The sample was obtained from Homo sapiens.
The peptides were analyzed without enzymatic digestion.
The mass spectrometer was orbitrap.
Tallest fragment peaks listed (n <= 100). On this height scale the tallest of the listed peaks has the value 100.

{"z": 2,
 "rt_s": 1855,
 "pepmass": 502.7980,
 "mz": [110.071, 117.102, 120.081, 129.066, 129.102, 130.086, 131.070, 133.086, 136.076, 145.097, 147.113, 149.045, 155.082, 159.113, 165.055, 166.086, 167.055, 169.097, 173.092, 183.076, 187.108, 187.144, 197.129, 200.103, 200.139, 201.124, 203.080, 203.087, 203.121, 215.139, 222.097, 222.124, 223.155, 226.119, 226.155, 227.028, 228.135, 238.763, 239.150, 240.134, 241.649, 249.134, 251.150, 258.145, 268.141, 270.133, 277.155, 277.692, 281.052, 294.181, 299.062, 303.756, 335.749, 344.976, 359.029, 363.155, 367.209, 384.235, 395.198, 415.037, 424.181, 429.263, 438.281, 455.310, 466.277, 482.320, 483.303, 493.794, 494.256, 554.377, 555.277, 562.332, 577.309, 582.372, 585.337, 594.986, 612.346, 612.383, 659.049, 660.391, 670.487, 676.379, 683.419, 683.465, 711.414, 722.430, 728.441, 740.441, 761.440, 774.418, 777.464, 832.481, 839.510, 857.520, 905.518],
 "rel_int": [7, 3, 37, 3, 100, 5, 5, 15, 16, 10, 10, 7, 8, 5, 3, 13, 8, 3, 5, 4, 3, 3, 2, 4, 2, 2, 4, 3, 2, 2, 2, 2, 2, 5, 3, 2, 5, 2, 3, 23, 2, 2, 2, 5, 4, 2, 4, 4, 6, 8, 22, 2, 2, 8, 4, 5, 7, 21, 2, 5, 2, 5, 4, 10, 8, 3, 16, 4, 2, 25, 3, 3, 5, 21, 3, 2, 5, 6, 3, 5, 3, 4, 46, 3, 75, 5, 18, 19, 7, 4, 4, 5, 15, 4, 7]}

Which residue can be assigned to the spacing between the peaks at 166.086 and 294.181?
Delta = 128.095; match: lysine (K) (residue mass 128.095).

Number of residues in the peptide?
Residue count: 8.

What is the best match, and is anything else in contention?
VQRVVEKF - 0.99

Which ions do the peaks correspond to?
120.081 = F immonium, 166.086 = y1, 200.139 = a2, 228.135 = b2, 277.155 = y2-NH3, 294.181 = y2, 367.209 = b3-NH3, 384.235 = b3, 455.310 = a4, 466.277 = b4-NH3, 483.303 = b4, 493.794 = prec-H2O++, 554.377 = a5, 582.372 = b5, 683.419 = a6, 711.414 = b6, 777.464 = y6, 839.510 = b7, 905.518 = y7

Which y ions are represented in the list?
y1, y2, y6 and y7.

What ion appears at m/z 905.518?
m/z 905.518 represents y7, namely the last 7 residues (QRVVEKF), charge 1+.

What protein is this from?
Interleukin-8 (CXCL8, P10145), residues 85 to 92.